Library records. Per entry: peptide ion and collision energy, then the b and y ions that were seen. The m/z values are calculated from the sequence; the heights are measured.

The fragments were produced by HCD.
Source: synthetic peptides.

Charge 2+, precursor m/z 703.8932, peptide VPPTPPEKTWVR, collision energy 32
175.12; 300 y1+
197.13; 1600 b2+
395.23; 400 b4+
506.78; 2500 y8++
557.31; 300 y9++
605.83; 700 y10++
654.36; 10000 y11++
915.50; 500 y7+
1012.56; 2700 y8+
1113.61; 400 y9+
1210.66; 4900 y10+

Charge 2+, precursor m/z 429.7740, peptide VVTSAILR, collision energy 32
175.12; 1899 y1+
199.14; 1700 b2+
288.20; 400 y2+
401.29; 600 y3+
472.32; 1100 y4+
559.36; 2100 y5+
660.40; 10000 y6+
759.47; 1200 y7+

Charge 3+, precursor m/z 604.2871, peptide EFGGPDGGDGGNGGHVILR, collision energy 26
175.12; 400 y1+
277.12; 800 b2+
288.20; 300 y2+
334.14; 200 b3+
376.23; 200 y7++
391.16; 300 b4+
401.29; 600 y3+
461.76; 400 y9++
490.28; 1300 y10++
500.36; 500 y4+
547.79; 1801 y11++
576.30; 3101 y12++
604.81; 10000 y13++
637.41; 200 y5+
662.32; 2100 y14++
710.85; 6099 y15++
739.36; 2000 y16++
751.46; 300 y7+
767.87; 5000 y17++
922.52; 200 y9+
979.54; 600 y10+
1094.57; 200 y11+

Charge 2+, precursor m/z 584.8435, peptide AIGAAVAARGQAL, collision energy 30
132.10; 400 y1+
185.13; 3401 b2+
203.14; 1000 y2+
242.15; 5298 b3+
313.19; 2700 b4+
384.22; 2200 b5+
393.24; 300 y8++
483.29; 1000 b6+
483.78; 600 b11++
519.30; 300 b12++
544.32; 900 y5+
549.32; 200 y12++
615.36; 3301 y6+
686.39; 9600 y7+
781.47; 600 b9+
785.46; 7002 y8+
838.49; 200 b10+
856.50; 6499 y9+
927.54; 1100 y10+
966.55; 1000 b11+
984.56; 10000 y11+
1037.59; 300 b12+

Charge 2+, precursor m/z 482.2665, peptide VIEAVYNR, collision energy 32
175.12; 2200 y1+
213.16; 2000 b2+
289.16; 500 y2+
342.20; 700 b3+
452.23; 1801 y3+
551.29; 1500 y4+
622.33; 3701 y5+
751.37; 10000 y6+
864.46; 1000 y7+

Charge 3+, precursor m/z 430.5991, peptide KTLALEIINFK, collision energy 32
147.11; 6602 y1+
230.15; 700 b2+
261.16; 1000 y4++
294.18; 8701 y2+
343.23; 900 b3+
408.22; 10000 y3+
414.27; 7202 b4+
521.31; 8301 y4+
527.36; 5601 b5+
634.39; 3999 y5+
656.40; 4500 b6+
763.43; 1500 y6+
769.48; 700 b7+

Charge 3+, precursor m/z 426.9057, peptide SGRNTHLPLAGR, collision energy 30
175.12; 400 y1+
232.14; 100 y2+
257.16; 2200 y5++
303.18; 1200 y3+
327.16; 3401 b6++
383.70; 800 b7++
416.26; 1400 y4+
513.31; 10000 y5+
516.25; 600 b5+
626.40; 600 y6+
653.31; 3601 b6+
766.40; 700 b7+

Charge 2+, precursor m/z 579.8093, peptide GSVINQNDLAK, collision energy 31
147.11; 700 y1+
218.15; 900 y2+
244.13; 2500 b3+
331.23; 600 y3+
357.21; 400 b4+
401.71; 200 y7++
446.26; 500 y4+
458.25; 600 y8++
560.30; 1600 y5+
688.36; 1899 y6+
802.41; 10000 y7+
915.49; 6099 y8+
1014.56; 300 y9+

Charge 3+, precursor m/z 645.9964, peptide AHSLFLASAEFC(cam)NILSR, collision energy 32
175.12; 2500 y1+
209.10; 2200 b2+
262.15; 6299 y2+
296.14; 1200 b3+
335.19; 600 b6++
370.71; 800 b7++
375.24; 6699 y3+
381.70; 900 y6++
409.22; 1300 b4+
414.22; 800 b8++
449.74; 300 b9++
455.23; 1600 y7++
488.32; 2700 y4+
514.26; 300 b10++
556.29; 4800 b5+
602.36; 7202 y5+
669.37; 5000 b6+
740.41; 3799 b7+
762.39; 10000 y6+
764.38; 600 y13++
827.44; 1700 b8+
898.48; 1000 b9+
909.46; 8301 y7+
1027.52; 2300 b10+
1038.50; 3899 y8+
1109.54; 1100 y9+
1174.59; 400 b11+
1196.57; 1100 y10+
1267.61; 200 y11+
1448.66; 100 b13+

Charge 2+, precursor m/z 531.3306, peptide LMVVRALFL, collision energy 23
132.10; 1400 y1+
245.13; 4199 b2+
279.17; 3501 y2+
344.20; 900 b3+
392.25; 600 y3+
409.27; 300 y7++
443.27; 200 b4+
465.78; 1000 b8++
474.79; 300 y8++
599.37; 400 b5+
619.39; 900 y5+
670.41; 500 b6+
718.46; 2900 y6+
783.49; 4900 b7+
817.53; 10000 y7+
930.56; 2300 b8+
948.57; 1400 y8+

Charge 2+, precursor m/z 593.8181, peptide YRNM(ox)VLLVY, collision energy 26
182.08; 5801 y1+
281.15; 3701 y2+
340.66; 700 b5++
397.20; 3401 b6++
453.75; 4199 b7++
581.25; 300 b4+
680.32; 1200 b5+
753.42; 200 y6+
793.40; 3999 b6+
906.49; 10000 b7+
1005.55; 3999 b8+

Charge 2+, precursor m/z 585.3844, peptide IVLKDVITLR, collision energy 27
175.12; 1500 y1+
213.16; 6001 b2+
288.20; 200 y2+
326.24; 1200 b3+
389.25; 600 y3+
422.77; 2100 y7++
454.34; 400 b4+
479.31; 10000 y8++
528.84; 3899 y9++
569.37; 1000 b5+
601.40; 2100 y5+
668.43; 500 b6+
716.43; 7300 y6+
781.52; 400 b7+
844.53; 4700 y7+
882.57; 100 b8+
957.61; 6602 y8+
995.65; 100 b9+
1056.68; 200 y9+